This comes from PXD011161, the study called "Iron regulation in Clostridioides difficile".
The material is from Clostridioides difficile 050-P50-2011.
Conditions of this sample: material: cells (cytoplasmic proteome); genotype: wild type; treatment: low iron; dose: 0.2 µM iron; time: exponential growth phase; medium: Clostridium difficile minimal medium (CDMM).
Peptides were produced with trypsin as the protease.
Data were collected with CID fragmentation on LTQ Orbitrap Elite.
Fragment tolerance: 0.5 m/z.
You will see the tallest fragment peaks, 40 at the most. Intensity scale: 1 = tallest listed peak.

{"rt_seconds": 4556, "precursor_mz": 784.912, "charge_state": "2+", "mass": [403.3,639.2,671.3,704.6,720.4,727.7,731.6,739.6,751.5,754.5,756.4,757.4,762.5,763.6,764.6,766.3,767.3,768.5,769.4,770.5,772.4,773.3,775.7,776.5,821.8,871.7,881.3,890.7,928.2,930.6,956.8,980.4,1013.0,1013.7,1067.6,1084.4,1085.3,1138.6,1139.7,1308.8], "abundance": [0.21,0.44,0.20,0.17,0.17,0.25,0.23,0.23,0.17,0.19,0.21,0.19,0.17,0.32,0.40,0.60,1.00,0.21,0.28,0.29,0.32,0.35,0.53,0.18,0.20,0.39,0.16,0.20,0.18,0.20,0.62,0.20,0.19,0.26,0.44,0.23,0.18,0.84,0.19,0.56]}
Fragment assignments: y5 = 639.2, y8 = 980.4, y9 = 1067.6, y10 = 1138.6, y12 = 1308.8, b7 = 704.6, b9 = 930.6, b10-H2O = 1013.7, a4 = 403.3, precursor-H2O++ = 775.7, y10 iso1 = 1139.7
Matches: {"FIGIASDLITFDEK": 0.90}
Formula: C73H113N15O23
Explained intensity: 33%
Cleavages seen: 6 of 13
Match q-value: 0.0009
Taxon: Clostridioides difficile
Precursor neutral mass: 1567.809 Da
Order taken from the database: F1-I2, G3-I4, T10-K14